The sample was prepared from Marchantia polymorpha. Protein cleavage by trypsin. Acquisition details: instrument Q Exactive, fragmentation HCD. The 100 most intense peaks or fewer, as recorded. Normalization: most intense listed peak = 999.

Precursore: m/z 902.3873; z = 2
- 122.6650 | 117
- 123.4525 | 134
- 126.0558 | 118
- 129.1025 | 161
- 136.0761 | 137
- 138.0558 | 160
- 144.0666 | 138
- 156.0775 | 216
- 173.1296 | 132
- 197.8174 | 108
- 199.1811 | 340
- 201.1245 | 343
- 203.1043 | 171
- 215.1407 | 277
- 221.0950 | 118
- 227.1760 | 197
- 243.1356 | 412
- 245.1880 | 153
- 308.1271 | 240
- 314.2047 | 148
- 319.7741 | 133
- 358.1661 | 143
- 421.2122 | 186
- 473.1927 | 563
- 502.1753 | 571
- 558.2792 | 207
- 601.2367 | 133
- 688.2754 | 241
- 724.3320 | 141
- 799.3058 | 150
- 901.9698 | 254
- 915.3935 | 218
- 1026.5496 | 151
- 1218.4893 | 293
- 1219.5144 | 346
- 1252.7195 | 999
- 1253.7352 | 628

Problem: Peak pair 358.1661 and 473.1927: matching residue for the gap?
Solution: Taking the difference yields 115.0266, in agreement with aspartate (D), residue mass 115.0269.

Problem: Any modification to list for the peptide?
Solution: Yes. The peptide carries the following: carbamidomethylation on C15.

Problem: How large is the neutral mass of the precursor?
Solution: Applying (m/z − 1.00728) × 2 yields 1802.760 Da.

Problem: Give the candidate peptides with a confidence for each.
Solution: LEDDISTDVQSVGEC(cam)H (confidence 0.99)

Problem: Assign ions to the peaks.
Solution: 156.0775 [y1+]; 215.1407 [a2+]; 243.1356 [b2+]; 358.1661 [b3+]; 473.1927 [b4+]; 502.1753 [y4+]; 601.2367 [y5+]; 688.2754 [y6+]; 799.3058 [y7-NH3+]; 915.3935 [y8+]; 1218.4893 [y11+]

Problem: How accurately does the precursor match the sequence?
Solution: The error is -1.6 ppm, given a calculated m/z of 902.3887.